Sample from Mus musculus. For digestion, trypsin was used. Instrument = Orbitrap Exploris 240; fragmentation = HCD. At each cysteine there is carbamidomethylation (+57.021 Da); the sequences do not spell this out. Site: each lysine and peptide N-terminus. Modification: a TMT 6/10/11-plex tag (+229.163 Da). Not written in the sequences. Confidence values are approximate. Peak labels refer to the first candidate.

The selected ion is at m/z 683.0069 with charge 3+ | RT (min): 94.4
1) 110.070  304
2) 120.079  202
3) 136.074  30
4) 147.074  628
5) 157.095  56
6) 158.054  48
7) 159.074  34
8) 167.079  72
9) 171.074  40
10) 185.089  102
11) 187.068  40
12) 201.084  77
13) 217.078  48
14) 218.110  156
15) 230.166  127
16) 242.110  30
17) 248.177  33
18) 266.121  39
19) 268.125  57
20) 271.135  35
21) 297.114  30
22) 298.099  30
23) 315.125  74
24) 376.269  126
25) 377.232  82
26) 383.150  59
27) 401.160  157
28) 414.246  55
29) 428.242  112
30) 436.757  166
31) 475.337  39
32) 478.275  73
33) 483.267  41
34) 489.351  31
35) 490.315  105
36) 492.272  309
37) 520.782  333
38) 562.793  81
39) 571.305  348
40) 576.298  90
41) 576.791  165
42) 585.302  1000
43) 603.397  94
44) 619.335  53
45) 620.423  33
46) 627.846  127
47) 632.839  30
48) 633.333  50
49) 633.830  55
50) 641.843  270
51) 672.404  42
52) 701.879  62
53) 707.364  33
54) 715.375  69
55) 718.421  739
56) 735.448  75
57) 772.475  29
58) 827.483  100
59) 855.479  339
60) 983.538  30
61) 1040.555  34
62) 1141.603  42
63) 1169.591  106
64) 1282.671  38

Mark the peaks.
585.302	b8^2
718.421	b4
147.074	y1
855.479	b5
520.782	b7^2
492.272	b6^2
110.070	H immonium
641.843	b9^2
120.079	F immonium
576.791	b8-NH3^2
401.160	internal PSTD
218.110	y2
230.166	cleaved tag
428.242	b5^2
1169.591	b8
490.315	b2
185.089	internal PS
827.483	a5
603.397	b3
576.298	b8-H2O^2
377.232	b1
201.084	y2-NH3
315.125	y3-H2O
167.079	internal PS-H2O
715.375	b10^2
157.095	internal PS-CO
633.830	b9-NH3^2 M+1
633.333	b9-NH3^2
217.078	internal TD
1141.603	a8
483.267	b6-H2O^2
187.068	internal GE
266.121	internal HQ
1282.671	b9
1040.555	b7
159.074	internal GE-CO
983.538	b6
632.839	b9-H2O^2

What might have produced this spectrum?
FLLDHQGELFPSTDAQ (0.99)

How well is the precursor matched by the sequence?
Compared with the calculated m/z (683.0160), the error amounts to -13.3 ppm.